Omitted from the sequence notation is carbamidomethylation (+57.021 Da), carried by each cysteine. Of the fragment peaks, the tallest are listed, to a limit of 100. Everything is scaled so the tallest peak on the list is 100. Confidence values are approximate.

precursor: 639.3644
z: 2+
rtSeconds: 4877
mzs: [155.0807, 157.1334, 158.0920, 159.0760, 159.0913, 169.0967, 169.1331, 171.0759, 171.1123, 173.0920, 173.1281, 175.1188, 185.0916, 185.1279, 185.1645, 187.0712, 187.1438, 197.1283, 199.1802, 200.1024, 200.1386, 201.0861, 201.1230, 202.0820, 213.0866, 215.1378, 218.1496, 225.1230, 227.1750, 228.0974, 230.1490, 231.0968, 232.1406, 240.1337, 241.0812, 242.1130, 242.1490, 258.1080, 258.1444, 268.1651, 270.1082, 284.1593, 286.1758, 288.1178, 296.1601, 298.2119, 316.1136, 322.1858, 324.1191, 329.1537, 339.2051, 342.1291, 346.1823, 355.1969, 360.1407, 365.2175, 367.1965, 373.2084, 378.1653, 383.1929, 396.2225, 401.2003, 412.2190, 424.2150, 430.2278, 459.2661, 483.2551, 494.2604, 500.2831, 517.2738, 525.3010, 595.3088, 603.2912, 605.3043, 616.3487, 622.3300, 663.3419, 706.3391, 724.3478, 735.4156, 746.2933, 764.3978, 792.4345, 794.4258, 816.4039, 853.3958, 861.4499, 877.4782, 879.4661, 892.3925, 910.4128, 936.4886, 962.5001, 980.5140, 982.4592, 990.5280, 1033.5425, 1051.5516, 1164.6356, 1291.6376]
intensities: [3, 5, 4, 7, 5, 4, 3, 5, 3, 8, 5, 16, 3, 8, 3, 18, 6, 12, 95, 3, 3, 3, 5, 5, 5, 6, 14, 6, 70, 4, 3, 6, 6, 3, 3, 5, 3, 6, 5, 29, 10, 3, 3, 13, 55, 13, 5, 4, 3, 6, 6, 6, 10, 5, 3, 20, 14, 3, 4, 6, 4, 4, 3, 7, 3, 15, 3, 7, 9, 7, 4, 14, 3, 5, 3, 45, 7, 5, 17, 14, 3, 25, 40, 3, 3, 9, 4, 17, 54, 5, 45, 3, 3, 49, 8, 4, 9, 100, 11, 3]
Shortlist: {"ILATSGIYLNGR": "99%"}
PTMs: none; Elemental formula: C57H96N16O17; Calculated monoisotopic mass: 1276.7139 Da; Matched intensity: 56%; Backbone bonds with an ion: 11 of 11; Organism: Ruegeria pomeroyi; Observed mass: 1276.714 Da; Order taken from the database: none
Explained peaks: 1051.5516: y10+, 199.1802: a2+, 227.1750: b2+, 879.4661: y8+, 980.5140: y9+, 622.3300: y5+, 792.4345: y7+, 268.1651: LAT-H2O internal, 175.1188: y1+, 459.2661: y4+, 735.4156: y6+, 298.2119: b3+, 1164.6356: y11+, 346.1823: y3+, 1033.5425: y10-H2O+, 185.1279: LA internal, 173.0920: AT internal, 517.2738: y10-H2O++, 232.1406: y2+, 329.1537: y3-NH3+, 605.3043: y5-NH3+, 157.1334: LA-CO internal, 258.1444: SGI internal, 158.0920: y1-NH3+, 861.4499: y8-H2O+, 525.3010: b6-H2O+, 962.5001: y9-H2O+, 171.1123: GI internal, 286.1758: LAT internal, 155.0807: AT-H2O internal, 373.2084: LATS internal, 240.1337: SGI-H2O internal

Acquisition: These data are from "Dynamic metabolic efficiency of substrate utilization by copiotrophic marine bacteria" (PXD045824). Organisms in this study: Alteromonas macleodii and Ruegeria pomeroyi DSS-3. Protein digestion was performed with trypsin. Instrument | Orbitrap Fusion.